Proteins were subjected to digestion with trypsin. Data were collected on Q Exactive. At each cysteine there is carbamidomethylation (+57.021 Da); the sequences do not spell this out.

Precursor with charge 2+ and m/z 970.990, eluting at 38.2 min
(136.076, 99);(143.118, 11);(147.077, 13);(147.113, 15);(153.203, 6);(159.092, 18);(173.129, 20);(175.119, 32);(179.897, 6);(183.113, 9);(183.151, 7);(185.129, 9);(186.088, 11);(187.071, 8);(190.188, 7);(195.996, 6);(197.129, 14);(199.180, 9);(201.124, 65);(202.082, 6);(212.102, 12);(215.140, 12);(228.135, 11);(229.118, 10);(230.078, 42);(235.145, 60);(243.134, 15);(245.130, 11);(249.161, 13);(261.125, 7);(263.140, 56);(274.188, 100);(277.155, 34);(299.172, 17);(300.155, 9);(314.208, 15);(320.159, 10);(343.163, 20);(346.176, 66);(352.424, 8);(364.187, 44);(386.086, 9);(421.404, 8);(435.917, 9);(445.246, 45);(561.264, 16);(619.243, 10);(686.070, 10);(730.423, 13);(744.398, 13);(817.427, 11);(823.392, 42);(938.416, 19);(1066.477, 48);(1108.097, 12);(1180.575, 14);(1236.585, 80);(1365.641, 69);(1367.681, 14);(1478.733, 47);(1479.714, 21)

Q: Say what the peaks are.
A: y_1 +R at 175.119, y_2 +V at 274.188, y_5 +GDD at 561.264, y_7 +YV at 823.392, y_8 +D at 938.416, y_9 +Q at 1066.477, y_11 +GI at 1236.585, y_12 +E at 1365.641, y_13 +L at 1478.733, b_2 +YV at 263.140, b_3 +T at 364.187, b_2-H2O at 245.130, b_3-H2O at 346.176, b_4-H2O at 445.246, b_7-H2O at 744.398, a_2 at 235.145, VT-CO internal at 173.129, VT-H2O internal at 183.113, EG internal at 187.071, VT internal at 201.124, LE-CO internal at 215.140, LE internal at 243.134, GIQ internal at 299.172, LEG internal at 300.155, TVL internal at 314.208, YVG internal at 320.159, imm Y at 136.076

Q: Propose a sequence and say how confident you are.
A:
#1 YVTVLEGIQDYVGDDVR (90%)

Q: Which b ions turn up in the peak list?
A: b2 and b3.

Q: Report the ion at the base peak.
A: That's y_2 at m/z 274.188, in other words the last 2 residues (VR), charge 1+.